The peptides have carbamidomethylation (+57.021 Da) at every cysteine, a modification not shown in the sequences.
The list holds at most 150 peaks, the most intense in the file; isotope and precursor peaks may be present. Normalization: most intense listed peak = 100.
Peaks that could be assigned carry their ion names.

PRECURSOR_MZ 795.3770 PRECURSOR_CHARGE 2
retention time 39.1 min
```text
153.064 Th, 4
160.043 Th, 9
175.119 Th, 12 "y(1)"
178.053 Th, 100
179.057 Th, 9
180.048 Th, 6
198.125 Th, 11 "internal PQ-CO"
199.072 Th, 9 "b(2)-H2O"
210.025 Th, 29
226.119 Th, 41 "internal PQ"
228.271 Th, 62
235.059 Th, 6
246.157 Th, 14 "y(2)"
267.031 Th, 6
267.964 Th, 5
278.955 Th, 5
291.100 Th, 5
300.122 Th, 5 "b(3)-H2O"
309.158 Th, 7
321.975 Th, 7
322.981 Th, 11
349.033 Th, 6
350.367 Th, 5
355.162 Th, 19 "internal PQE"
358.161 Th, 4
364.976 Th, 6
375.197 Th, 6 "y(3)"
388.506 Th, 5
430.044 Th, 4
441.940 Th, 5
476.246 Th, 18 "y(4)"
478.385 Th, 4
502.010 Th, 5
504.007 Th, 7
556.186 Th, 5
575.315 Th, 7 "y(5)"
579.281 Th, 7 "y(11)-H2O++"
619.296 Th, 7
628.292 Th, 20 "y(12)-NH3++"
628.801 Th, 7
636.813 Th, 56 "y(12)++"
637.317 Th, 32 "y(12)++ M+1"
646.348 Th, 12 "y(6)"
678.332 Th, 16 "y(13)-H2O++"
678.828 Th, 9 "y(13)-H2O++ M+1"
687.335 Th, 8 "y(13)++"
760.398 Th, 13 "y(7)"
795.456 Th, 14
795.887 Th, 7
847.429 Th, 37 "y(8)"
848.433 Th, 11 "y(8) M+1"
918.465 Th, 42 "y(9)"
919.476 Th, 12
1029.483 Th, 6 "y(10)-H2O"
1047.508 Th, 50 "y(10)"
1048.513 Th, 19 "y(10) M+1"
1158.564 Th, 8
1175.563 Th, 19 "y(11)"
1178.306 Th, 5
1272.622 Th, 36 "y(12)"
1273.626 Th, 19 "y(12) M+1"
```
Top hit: ESTPQEASNAVTEAR 99%
Mods: none
Chemical formula: C63H104N20O28
Precursor error: +4.1 ppm
Intensity explained: 59%
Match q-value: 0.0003
Residues whose order the peaks leave open: E1-S2

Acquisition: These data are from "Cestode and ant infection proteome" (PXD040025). The sample under study is from Temnothorax nylanderi. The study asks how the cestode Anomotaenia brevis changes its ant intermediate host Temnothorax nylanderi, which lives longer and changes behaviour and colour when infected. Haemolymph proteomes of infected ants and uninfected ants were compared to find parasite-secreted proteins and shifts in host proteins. Digestion enzyme: trypsin. Setup: Q Exactive HF, HCD.